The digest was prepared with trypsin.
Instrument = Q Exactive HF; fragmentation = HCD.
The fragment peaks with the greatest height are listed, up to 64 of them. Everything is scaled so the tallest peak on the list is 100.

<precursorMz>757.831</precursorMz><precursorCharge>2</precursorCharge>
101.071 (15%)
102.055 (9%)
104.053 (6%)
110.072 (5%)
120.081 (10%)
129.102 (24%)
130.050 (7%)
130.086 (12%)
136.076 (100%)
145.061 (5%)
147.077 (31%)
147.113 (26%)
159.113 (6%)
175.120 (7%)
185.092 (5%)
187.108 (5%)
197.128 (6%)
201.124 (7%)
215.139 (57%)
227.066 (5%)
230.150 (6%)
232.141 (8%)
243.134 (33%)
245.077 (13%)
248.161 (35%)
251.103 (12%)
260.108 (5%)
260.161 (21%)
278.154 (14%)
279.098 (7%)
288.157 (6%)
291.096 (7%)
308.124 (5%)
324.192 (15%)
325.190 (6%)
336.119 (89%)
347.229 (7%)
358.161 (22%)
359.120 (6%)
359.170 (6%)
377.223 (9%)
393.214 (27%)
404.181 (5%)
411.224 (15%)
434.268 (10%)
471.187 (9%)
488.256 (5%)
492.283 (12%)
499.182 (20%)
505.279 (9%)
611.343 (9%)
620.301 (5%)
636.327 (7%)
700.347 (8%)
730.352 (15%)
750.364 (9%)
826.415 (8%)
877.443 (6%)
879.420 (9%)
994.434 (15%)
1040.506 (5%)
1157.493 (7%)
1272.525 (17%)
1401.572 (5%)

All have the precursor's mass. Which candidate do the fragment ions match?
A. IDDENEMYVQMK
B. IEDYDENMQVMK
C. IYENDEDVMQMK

B, i.e. IEDYDENMQVMK.

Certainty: firm, 99%
Annotation:
y1: 147.113
y2: 278.154
y3: 377.223
y4: 505.279
y5: 636.327
y6: 750.364
y8: 994.434
y9: 1157.493
y10: 1272.525
y11: 1401.572
b2: 243.134
b3: 358.161
y1-H2O: 129.102
y1-NH3: 130.086
y4-NH3: 488.256
a2: 215.139
internal DEN: 359.120
imm(Q): 101.071
imm(E): 102.055
imm(M): 104.053
imm(Y): 136.076